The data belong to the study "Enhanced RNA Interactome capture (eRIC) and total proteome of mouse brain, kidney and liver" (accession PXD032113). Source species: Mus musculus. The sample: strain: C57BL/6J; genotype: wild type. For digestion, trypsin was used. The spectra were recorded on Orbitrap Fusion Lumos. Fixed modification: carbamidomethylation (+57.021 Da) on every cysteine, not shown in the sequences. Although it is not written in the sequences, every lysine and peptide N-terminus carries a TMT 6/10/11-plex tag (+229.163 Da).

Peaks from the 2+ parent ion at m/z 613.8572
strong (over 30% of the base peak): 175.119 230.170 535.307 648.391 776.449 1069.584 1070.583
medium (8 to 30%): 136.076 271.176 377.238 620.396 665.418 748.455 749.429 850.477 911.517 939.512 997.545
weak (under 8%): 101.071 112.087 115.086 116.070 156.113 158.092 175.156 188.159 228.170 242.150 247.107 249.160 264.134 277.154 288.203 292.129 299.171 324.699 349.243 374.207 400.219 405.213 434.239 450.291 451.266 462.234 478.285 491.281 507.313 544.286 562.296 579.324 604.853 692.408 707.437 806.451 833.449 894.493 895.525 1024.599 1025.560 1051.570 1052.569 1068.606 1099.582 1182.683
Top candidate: FTGLQYLR
Match confidence: very high, 99%
Modified residues: only the fixed ones; Calculated mass: 1225.7022 Da; Precursor mass error: -1.9 ppm; Bonds covered: 7 of 7; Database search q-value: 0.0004
Assignments: [(175.119, "y1"), (288.203, "y2"), (451.266, "y3"), (579.324, "y4"), (692.408, "y5"), (749.429, "y6"), (850.477, "y7"), (377.238, "b1"), (478.285, "b2"), (535.307, "b3"), (648.391, "b4"), (776.449, "b5"), (939.512, "b6"), (158.092, "y1-NH3"), (271.176, "y2-NH3"), (434.239, "y3-NH3"), (562.296, "y4-NH3"), (833.449, "y7-NH3"), (349.243, "a1"), (450.291, "a2"), (507.313, "a3"), (620.396, "a4"), (748.455, "a5"), (911.517, "a6"), (604.853, "prec-H2O++"), (242.150, "internal-LQ"), (249.160, "internal-YL-CO"), (264.134, "internal-QY-CO"), (277.154, "internal-YL"), (292.129, "internal-QY"), (299.171, "internal-GLQ"), (400.219, "internal-TGLQ"), (405.213, "internal-LQY"), (462.234, "internal-GLQY"), (101.071, "immonium Q"), (112.087, "immonium R-NH3"), (136.076, "immonium Y"), (230.170, "cleaved tag")]